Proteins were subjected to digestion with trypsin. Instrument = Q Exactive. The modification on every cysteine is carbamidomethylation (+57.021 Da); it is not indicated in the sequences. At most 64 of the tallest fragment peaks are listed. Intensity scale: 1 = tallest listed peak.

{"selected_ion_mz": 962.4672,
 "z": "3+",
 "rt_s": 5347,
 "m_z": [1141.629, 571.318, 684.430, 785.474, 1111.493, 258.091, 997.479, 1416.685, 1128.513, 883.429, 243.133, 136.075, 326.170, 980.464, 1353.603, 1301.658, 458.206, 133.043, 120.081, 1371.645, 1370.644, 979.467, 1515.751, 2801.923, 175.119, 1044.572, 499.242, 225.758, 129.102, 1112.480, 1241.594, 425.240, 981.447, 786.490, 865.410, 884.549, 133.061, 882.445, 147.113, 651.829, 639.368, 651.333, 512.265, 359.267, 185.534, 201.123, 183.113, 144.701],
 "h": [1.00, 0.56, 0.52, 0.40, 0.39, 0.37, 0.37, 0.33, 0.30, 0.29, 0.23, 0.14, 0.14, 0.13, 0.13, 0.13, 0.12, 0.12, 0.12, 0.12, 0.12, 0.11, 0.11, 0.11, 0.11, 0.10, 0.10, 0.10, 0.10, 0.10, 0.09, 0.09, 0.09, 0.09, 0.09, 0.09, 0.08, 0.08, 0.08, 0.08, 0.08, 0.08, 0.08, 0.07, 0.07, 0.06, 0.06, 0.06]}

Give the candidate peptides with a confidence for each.
QHFVLEENMLEVDCPCVTPEVVLK, very high

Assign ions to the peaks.
imm. F (120.081); y1-H2O+ (129.102); imm. C(cam) (133.043); y1+ (147.113); int VT-H2O (183.113); int VT (201.123); int LE (243.133); int CP (258.091); int PEV (326.170); y3+ (359.267); int PEVV (425.240); int PCVT (458.206); b8++ (499.242); b4+ (512.265); y10++ (571.318); y11++ (651.333); y11++ isotope (651.829); y6+ (684.430); y7+ (785.474); b7-H2O+ (865.410); b7+ (883.429); y8+ (884.549); b8-H2O+ (979.467); b8-H2O+ isotope (980.464); b8+ (997.479); y9+ (1044.572); b9-NH3+ (1111.493); b9+ (1128.513); y10+ (1141.629); b10+ (1241.594); y11+ (1301.658); b11-NH3+ (1353.603); b11+ (1370.644); b11+ isotope (1371.645); y12+ (1416.685); y13+ (1515.751)

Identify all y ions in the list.
y1, y3, y6, y7, y8, y9, y10, y11, y12 and y13.